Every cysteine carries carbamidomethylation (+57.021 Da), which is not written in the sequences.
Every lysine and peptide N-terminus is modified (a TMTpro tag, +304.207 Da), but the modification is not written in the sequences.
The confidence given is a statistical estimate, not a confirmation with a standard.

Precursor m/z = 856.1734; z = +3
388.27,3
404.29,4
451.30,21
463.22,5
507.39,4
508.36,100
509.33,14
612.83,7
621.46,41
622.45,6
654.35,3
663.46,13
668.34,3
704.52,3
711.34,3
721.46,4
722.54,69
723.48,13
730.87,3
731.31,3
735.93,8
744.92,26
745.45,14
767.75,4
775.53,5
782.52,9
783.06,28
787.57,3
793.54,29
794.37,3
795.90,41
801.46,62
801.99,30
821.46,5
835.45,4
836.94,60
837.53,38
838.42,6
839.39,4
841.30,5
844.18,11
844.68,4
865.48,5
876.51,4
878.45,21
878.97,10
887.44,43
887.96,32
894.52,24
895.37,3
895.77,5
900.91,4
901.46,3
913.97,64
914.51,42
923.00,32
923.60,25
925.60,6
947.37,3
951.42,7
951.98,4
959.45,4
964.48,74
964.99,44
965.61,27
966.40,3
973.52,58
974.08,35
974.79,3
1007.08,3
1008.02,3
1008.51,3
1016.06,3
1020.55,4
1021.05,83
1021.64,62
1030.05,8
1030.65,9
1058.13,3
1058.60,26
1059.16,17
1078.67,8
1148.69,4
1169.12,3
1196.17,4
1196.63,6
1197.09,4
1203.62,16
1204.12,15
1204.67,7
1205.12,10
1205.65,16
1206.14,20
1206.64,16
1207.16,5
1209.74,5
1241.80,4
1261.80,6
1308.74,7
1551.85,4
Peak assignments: 508.36 [y2], 722.54 [y4], 801.46 [b9(2+)], 836.94 [b10(2+)], 973.52 [b13(2+)], 887.44 [b11(2+)], 621.46 [y3], 923.00 [b12(2+)], 793.54 [y5], 965.61 [y7], 744.92 [b8(2+)], 1058.60 [b15(2+)], 894.52 [y6], 878.45 [b11-H2O(2+)], 451.30 [y1], 509.33 [y2 iso1], 723.48 [y4 iso1], 1078.67 [y8], 1308.74 [b7-NH3], 925.60 [b3], 622.45 [y3 iso1], 821.46 [y13(2+)], 775.53 [y5-H2O], 1241.80 [y9], 704.52 [y4-H2O], 895.37 [y6 iso1], 794.37 [y5 iso1]
Potential peptides: {"STKPMATYLATATIGK": "99%"}
Modifications: only the fixed ones
Elemental formula: C97[13C]21H199N21[15N]6O32S
Theoretical neutral mass: 2565.5022 Da
Protein: Aminopeptidase N (KY5_5634, A0A291QGC1)
Neutral mass: 2565.498 Da
Residues whose order the peaks leave open: S1-K3, P4-T7

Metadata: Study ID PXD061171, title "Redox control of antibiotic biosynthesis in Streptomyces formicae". Material from Streptomyces formicae was analysed. The study examines how the formicamycin biosynthetic gene cluster in Streptomyces formicae is regulated by its pathway-specific regulators, including the redox-sensitive MarR-family repressor ForJ. Whole-cell proteomics compared wild type with a forJ deletion mutant grown on solid medium, using TMT16plex multiplexing with high-pH reversed-phase fractionation. Peptides were generated by digestion with trypsin. Spectra from Orbitrap Eclipse, fragmentation method CID. Fragments were measured at unit resolution, so match them within 0.5 m/z.